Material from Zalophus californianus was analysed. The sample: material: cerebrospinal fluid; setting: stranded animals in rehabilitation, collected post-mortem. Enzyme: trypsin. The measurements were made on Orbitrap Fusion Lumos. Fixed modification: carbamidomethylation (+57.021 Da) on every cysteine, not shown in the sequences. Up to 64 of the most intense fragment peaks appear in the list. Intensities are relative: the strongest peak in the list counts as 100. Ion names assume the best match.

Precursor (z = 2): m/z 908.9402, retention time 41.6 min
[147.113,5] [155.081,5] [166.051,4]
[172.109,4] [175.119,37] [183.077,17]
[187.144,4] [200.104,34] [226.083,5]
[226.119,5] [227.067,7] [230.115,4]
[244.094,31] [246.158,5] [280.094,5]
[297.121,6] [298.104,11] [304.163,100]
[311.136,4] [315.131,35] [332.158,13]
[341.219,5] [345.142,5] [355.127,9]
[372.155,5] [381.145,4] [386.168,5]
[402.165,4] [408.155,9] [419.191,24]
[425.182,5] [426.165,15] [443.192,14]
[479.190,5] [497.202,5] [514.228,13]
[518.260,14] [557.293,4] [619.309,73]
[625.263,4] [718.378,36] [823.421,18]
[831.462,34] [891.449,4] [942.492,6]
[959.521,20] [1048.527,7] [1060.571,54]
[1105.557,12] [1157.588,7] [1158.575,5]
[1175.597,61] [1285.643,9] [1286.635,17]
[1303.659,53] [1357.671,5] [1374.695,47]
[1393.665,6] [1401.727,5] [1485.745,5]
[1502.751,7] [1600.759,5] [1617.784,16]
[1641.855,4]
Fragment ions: 175.119: y1 +R, 1374.695: y11, 1502.751: y12 +Q, 1617.784: y13 +D, 200.104: b2 +AQ, 315.131: b3 +D, 443.192: b4 +Q, 1357.671: y11-NH3, 1485.745: y12-NH3, 1600.759: y13-NH3, 183.077: b2-NH3, 297.121: b3-H2O, 298.104: b3-NH3, 425.182: b4-H2O, 426.165: b4-NH3, 172.109: a2, 372.155: int QDQ
Candidates, best first: {"AQDQGEKENPM(+15.99)RELR": 0.90}
Precursor error: +6.9 ppm; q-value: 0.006; Neutral mass: 1815.866 Da; Stretches of unproven order: A1-Q2, G5-L14